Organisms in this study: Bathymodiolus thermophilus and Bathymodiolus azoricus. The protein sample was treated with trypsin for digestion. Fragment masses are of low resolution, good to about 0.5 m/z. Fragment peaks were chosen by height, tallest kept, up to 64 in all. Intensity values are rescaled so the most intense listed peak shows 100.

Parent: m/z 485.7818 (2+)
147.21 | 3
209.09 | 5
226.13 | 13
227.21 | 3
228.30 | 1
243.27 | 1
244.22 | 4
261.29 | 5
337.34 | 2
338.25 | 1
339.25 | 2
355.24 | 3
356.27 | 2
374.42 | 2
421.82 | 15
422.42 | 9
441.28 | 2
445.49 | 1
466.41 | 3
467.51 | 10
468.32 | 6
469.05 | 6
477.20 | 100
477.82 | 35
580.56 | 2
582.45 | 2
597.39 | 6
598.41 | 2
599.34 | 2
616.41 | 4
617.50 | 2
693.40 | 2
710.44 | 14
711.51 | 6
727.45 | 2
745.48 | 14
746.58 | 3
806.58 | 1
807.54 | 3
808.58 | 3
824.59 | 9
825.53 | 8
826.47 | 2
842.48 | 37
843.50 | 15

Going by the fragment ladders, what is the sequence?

Taking the precursor at m/z 485.7818 with its charge of 2+, we get a neutral mass of 969.549 Da.

Series: y; read from: C-terminus; start: water plus a proton (19.018):
y1 147.21: +128.19 = K/Q
y2 261.29: +114.08 = N
y3 374.42: +113.13 = L/I
y5 616.41: +241.99 = a gap (could be E + L/I, or K/Q + N, in either order)
y6 745.48: +129.07 = E
y7 842.48: +97.00 = P
From the last y ion up to MH+: 128.08 = K/Q

In the b series, reading runs from the N-terminus and begins at a proton (1.007):
b2 226.13: +225.12 = a gap (could be K/Q + P, in either order)
b3 355.24: +129.11 = E
b5 597.39: +242.15 = a gap (could be E + L/I, or K/Q + N, in either order)
b6 710.44: +113.05 = L/I
b7 824.59: +114.15 = N
Gap between the last b ion and the whole peptide (MH+, less water): 127.96 = K/Q

Combined: (K/Q)PE(242.15 Da)LN(K/Q). These steps give only the mass of each gap. L = Leu or Ile.

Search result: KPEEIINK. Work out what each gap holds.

242.15: EI, 242.127 by calculation
Calculated mass 969.549 Da; observed 969.549 Da.

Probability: 0.99
Interpreted peaks: 147.21 is y1; 209.09 is b2-NH3; 226.13 is b2; 261.29 is y2; 337.34 is b3-H2O; 355.24 is b3; 374.42 is y3; 421.82 is y7 2+; 466.41 is b4-H2O; 477.20 is parent-H2O 2+; 597.39 is b5; 616.41 is y5; 617.50 is y5 isotope; 710.44 is b6; 711.51 is b6 isotope; 727.45 is y6-H2O; 745.48 is y6; 746.58 is y6 isotope; 807.54 is b7-NH3; 824.59 is b7; 842.48 is y7; 843.50 is y7 isotope